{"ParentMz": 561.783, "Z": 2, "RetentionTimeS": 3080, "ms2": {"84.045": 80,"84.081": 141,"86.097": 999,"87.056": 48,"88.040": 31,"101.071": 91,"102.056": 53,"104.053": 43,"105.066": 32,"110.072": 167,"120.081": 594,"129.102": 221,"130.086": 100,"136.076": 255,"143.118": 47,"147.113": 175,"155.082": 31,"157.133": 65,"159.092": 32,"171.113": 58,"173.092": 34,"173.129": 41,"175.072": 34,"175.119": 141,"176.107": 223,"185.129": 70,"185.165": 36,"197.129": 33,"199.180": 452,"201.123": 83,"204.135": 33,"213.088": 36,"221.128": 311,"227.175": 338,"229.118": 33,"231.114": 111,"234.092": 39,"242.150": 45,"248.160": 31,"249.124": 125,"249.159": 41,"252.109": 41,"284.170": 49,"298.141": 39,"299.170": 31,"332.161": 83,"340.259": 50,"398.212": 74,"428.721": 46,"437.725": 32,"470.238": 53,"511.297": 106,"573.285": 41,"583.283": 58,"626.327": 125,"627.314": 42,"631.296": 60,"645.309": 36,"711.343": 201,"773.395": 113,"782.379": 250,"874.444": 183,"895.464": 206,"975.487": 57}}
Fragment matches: 147.113 [y1+], 284.170 [y2+], 398.212 [y4+], 511.297 [y5+], 626.327 [y6+], 773.395 [y7+], 874.444 [y8+], 437.725 [y8++], 975.487 [y9+], 249.124 [b2+], 782.379 [b7+], 129.102 [y1-H2O+], 130.086 [y1-NH3+], 428.721 [y8-H2O++], 231.114 [b2-H2O+], 332.161 [b3-H2O+], 221.128 [a2+], 143.118 [int LG-CO], 171.113 [int LG], 201.123 [int DL-CO], 229.118 [int DL], 252.109 [int GGH], 84.081 [K-NH3 immonium], 86.097 [L/I immonium], 88.040 [D immonium], 110.072 [H immonium], 120.081 [F immonium]
Top hit: FTTFDLGGHK
Certainty: 0.99
Alternative assignments: -
Molecular formula: C52H75N13O15; Theoretical neutral mass: 1121.5506 Da; Explained intensity: 58%; Bond coverage: 9 of 9; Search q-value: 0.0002; Measured neutral mass: 1121.551 Da; Order not shown by the fragments: none

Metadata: The digesting enzyme was trypsin. These are HCD spectra acquired on Q Exactive HF-X.